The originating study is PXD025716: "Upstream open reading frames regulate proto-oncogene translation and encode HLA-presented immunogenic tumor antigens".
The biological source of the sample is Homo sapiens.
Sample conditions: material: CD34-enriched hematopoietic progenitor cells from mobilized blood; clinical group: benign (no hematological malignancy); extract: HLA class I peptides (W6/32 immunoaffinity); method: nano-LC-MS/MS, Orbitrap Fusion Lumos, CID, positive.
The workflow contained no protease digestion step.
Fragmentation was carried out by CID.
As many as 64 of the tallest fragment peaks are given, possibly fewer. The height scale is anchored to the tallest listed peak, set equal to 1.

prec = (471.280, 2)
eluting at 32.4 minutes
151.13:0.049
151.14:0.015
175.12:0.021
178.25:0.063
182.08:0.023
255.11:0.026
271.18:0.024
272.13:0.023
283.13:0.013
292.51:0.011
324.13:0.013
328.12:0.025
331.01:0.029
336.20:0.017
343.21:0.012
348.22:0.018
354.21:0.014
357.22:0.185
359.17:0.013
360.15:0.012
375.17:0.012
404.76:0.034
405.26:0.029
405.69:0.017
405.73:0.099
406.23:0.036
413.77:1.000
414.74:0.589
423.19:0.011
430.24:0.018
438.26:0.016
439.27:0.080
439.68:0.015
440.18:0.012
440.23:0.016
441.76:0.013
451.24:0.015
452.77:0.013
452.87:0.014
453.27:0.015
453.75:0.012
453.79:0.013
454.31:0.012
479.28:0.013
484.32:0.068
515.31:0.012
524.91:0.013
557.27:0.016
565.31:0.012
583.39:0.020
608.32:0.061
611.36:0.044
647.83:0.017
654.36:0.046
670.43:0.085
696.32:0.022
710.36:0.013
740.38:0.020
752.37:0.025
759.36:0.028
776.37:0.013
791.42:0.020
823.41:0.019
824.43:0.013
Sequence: DRSVPVRL
Match confidence: 99%
Modified residues: none; Theoretical neutral mass: 940.5454 Da; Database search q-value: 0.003; Neutral mass: 940.545 Da; Residues the ladder does not order: P5-V6
Assigned peaks: 255.11 -> b2-NH3+, 271.18 -> y2-NH3+, 272.13 -> b2+, 343.21 -> RSV internal, 359.17 -> b3+, 404.76 -> y7-H2O++, 405.26 -> y7-NH3++, 405.73 -> b7++, 413.77 -> y7++, 440.23 -> b4-H2O+, 484.32 -> y4+, 583.39 -> y5+, 654.36 -> b6+, 670.43 -> y6+